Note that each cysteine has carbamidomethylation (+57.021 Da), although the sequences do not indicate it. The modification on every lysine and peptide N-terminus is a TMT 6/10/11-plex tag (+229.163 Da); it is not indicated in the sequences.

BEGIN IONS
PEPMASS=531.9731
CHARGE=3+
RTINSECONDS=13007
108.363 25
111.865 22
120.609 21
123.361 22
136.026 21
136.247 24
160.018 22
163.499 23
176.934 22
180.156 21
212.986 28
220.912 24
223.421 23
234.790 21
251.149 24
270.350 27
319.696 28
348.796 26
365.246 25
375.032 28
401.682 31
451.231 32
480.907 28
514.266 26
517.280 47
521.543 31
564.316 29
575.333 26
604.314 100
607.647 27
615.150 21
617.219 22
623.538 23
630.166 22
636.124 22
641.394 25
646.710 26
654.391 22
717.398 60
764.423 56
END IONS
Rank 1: EASSLLSLLFER 98%
Mass error: -0.1 ppm; Protein's organism: Mytilus galloprovincialis
Fragment assignments:
451.231: y3
517.280: b3
564.316: y4
604.314: b4
717.398: b5
764.423: y6

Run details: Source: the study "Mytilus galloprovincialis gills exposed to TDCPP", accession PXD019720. This one is from Mytilus galloprovincialis. Conditions of this sample: run type: fraction series; material: gills; mixed conditions: control, solvent control (acetone) and TDCPP 10 µg/L at 7 and 28 days; extract: high pH reversed-phase peptide fraction; fraction: fraction 7. Proteolysis: trypsin. Acquired on LTQ Orbitrap Elite.